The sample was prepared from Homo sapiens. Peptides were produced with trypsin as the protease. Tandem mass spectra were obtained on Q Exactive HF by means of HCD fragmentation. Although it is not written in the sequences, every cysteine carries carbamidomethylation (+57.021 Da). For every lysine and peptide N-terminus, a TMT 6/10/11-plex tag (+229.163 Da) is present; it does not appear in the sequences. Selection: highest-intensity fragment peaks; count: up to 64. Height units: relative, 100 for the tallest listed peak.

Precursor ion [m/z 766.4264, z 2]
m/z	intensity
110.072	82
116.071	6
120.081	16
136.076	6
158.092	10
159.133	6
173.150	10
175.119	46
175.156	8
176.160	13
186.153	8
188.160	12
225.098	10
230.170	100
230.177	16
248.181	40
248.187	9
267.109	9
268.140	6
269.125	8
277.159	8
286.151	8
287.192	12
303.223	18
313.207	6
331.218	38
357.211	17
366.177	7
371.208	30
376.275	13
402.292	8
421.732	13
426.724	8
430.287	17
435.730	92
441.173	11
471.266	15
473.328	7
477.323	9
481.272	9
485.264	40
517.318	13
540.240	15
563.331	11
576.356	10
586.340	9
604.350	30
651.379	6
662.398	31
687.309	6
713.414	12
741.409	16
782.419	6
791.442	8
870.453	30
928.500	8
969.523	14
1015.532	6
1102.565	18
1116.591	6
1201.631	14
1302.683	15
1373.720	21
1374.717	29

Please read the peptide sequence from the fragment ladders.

In neutral form, the 2+ precursor at m/z 766.4264 has a mass of 1530.838 Da.

y fragments, read from the C-terminus, starting with one water and one proton (19.018):
y1 175.119: +156.101 = R
y 563.331: +388.212 = a gap that this step does not resolve
y 662.398: +99.067 = V
y 791.442: +129.044 = E
y 928.500: +137.058 = H
y 1015.532: +87.032 = S
y 1102.565: +87.033 = S
y 1201.631: +99.066 = V
Remaining mass between the last y ion and MH+: 330.21 = T with the terminal +229.16

From the N-terminus, the b series, with one proton (1.007) as its origin:
b1 331.218: +330.211 = T with the terminal +229.16
b2 430.287: +99.069 = V
b3 517.318: +87.031 = S
b4 604.350: +87.032 = S
b5 741.409: +137.059 = H
b6 870.453: +129.044 = E
b7 969.523: +99.070 = V
b8 1116.591: +147.068 = F
Whole peptide (MH+, less water) minus the last b ion: 397.24 = a gap that this step does not resolve

b 1116.591 plus y 175.119 differs from the neutral mass plus two protons by 241.14 = a gap that may be L/I + Q (this step gives no order)

Result: TVSSHEVF<241.14>R, incomplete where a mass is shown.

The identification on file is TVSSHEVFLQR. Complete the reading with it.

Gap 241.14 -> LQ (241.143)
Calculated mass 1530.836 Da; observed 1530.838 Da.

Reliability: 99%
Interpreted peaks: 175.119 (y1 +R), 563.331 (y4 +FLQ), 662.398 (y5 +V), 791.442 (y6 +E), 928.500 (y7 +H), 1015.532 (y8 +S), 1102.565 (y9 +S), 1201.631 (y10 +V), 331.218 (b1 +T), 430.287 (b2 +V), 517.318 (b3 +S), 604.350 (b4 +S), 741.409 (b5 +H), 371.208 (b5^2), 870.453 (b6 +E), 435.730 (b6^2), 969.523 (b7 +V), 485.264 (b7^2), 1116.591 (b8 +F), 158.092 (y1-17), 286.151 (y2-17), 586.340 (b4-18), 426.724 (b6-18^2), 303.223 (a1), 402.292 (a2), 576.356 (a4), 713.414 (a5), 225.098 (internal-SH), 267.109 (internal-HE), 366.177 (internal-HEV), 441.173 (internal-SSHE), 110.072 (imm(H)), 120.081 (imm(F)), 230.170 (whole tag)